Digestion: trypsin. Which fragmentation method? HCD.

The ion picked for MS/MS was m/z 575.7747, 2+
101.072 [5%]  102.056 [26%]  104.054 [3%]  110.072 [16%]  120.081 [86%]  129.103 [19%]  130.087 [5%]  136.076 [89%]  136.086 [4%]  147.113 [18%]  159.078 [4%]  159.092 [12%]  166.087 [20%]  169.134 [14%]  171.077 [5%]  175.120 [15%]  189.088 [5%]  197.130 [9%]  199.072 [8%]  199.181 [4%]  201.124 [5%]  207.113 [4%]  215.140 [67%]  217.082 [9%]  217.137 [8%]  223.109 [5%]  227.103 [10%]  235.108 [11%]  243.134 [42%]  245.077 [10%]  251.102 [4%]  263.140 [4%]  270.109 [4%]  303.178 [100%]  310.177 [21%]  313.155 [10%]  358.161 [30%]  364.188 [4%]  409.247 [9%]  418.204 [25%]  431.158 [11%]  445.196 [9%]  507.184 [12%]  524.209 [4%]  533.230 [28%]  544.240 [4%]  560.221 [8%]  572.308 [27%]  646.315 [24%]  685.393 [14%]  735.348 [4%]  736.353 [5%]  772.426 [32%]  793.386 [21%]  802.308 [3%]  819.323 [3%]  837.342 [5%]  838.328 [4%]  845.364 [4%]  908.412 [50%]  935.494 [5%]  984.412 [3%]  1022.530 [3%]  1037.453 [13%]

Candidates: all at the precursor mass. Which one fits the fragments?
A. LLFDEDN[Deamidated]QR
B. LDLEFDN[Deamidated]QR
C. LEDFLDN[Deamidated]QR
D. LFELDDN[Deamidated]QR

C = LEDFLDN[Deamidated]QR. b and y ions that find a matching peak: 5 for A, 5 for B, 10 for C and 5 for D.

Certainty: fairly high, 90%
Close rivals: LEDFLDNER (very low, 5%)
Matched peaks for the leading candidate: 101.07 = Imm-Q, 102.06 = Imm-E, 120.08 = Imm-F, 175.12 = y1, 215.14 = a2, 217.08 = ED-28 internal, 243.13 = b2, 245.08 = ED internal, 303.18 = y2, 358.16 = b3, 418.20 = y3, 533.23 = y4, 646.32 = y5, 793.39 = y6, 908.41 = y7, 1037.45 = y8